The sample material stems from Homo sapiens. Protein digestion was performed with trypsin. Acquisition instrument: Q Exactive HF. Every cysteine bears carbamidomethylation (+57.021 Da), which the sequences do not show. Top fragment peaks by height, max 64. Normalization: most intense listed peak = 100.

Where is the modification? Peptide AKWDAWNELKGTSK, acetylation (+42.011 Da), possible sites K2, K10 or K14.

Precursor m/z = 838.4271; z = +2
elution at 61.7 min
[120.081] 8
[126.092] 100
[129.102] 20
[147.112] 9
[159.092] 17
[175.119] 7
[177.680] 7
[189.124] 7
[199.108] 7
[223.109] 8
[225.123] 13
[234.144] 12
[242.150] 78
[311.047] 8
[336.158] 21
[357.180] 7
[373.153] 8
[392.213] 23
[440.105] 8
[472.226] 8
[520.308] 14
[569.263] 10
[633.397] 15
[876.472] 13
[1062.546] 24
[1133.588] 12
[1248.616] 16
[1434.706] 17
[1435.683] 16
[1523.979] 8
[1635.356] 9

A fit to b2 at 242.150, y9 at 1062.546 and y12 at 1434.706 is obtained with K2 and not with K10. Supporting ion data: b2 at 242.150, y4 at 392.213 and y9 at 1062.546. Fit: K2, not K14. The site is K2: AK[Acetyl]WDAWNELKGTSK.

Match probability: 0.95
Interpreted peaks:
126.09	imm K(ac)-NH3
242.15	b2
1062.55	y9
392.21	y4
129.10	y1-H2O
159.09	imm W
1434.71	y12
1248.62	y11
633.40	y6
520.31	y5
225.12	b2-NH3
876.47	y8
1133.59	y10
234.14	y2
147.11	y1